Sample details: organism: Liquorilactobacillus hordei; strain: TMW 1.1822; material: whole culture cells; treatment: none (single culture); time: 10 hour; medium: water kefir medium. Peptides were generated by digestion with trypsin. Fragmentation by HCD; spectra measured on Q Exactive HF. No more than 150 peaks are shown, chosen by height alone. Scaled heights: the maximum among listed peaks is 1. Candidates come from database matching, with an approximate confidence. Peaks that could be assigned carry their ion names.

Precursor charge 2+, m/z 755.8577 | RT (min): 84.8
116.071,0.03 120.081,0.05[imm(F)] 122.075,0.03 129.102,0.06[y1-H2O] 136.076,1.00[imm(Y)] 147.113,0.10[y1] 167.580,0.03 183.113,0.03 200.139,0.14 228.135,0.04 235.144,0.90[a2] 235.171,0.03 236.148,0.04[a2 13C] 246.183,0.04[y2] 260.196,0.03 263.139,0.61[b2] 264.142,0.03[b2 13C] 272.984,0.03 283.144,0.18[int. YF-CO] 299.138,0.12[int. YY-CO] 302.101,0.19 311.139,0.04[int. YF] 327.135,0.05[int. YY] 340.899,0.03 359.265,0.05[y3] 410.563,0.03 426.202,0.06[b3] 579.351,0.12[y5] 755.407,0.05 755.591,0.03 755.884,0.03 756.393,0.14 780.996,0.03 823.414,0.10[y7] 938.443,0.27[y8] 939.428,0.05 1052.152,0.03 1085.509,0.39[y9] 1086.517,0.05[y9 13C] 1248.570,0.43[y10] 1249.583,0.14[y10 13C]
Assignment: VYYFDEDGYLVK
How sure: firm
Competing matches: none
Error: -1.3 ppm | From protein: dextransucrase (BSQ49_11535, A0A3S6QRM1) | Residues: 158-169 | Taxon: Liquorilactobacillus hordei | Observed mass: 1509.701 Da | Stretches of unproven order: V1-Y2, E6-D7, G8-Y9